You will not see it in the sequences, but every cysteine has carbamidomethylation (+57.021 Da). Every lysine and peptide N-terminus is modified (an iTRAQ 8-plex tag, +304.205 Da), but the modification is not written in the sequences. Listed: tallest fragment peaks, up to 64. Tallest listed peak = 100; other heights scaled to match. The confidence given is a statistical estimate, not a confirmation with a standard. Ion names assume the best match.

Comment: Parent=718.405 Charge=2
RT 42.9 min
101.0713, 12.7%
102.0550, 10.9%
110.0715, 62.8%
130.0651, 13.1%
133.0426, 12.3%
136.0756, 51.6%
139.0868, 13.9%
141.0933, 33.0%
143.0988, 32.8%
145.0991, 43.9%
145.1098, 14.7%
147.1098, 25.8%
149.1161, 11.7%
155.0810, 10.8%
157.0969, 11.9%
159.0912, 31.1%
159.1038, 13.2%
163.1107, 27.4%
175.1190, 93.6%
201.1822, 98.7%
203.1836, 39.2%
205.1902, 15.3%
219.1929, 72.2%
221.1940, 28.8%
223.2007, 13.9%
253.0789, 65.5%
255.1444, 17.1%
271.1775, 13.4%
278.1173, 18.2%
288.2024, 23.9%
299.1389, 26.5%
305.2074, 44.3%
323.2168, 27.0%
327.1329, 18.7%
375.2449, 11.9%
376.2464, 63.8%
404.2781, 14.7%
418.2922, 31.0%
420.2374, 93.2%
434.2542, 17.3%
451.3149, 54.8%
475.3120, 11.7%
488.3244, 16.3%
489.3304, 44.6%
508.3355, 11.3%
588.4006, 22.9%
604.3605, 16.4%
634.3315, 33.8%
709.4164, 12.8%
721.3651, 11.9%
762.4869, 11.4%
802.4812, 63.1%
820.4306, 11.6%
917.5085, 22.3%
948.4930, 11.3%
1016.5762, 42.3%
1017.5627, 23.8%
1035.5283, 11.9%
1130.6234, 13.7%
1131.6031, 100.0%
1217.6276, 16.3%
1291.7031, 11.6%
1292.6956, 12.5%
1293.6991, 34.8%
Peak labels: y1 at 175.1190, y2 at 288.2024, y4 at 488.3244, y7 at 802.4812, y8 at 917.5085, y9 at 1016.5762, b1 at 420.2374, b3 at 634.3315, b4 at 721.3651, b5 at 820.4306, b6 at 948.4930, b7 at 1035.5283, y2-NH3 at 271.1775, b8-NH3 at 1131.6031, imm. Q at 101.0713
Peptide matches:
- DVN[Deamidated]SVQSLLR (confidence 99%)
PTMs: deamidation on N3; Intensity explained: 29%; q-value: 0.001

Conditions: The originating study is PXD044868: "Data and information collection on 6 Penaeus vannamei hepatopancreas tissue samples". Sample: Penaeus vannamei. Experimental condition: material: hepatopancreas; treatment: white spot syndrome virus infection; time: 12 h post infection. The protease used was trypsin. Recorded on Q Exactive HF.